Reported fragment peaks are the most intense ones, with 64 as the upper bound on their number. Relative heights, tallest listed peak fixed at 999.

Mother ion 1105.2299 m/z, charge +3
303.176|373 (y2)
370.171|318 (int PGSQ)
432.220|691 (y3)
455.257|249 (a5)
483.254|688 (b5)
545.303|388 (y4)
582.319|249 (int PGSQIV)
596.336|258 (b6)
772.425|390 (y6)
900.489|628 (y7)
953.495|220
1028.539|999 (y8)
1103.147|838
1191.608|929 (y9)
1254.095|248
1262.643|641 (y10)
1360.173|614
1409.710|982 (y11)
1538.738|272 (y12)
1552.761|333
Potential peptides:
1) IPGSQIVIERDPINNEEFAYQQNLIEQR (very likely)
Modified residues: none; Elemental formula: C145H229N41O48; Calculated mass: 3312.6739 Da; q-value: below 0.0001; Stretches of unproven order: I1-Q5, V7-E16, N23-L24, Q27-R28

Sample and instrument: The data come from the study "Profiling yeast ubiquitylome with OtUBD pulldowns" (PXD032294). Source organism: Saccharomyces cerevisiae. Sample details: material: whole cell lysate, affinity pulldown eluate; medium: YPD; time: mid-exponential phase. Proteins were proteolysed with trypsin. Mass spectrometer: Q Exactive.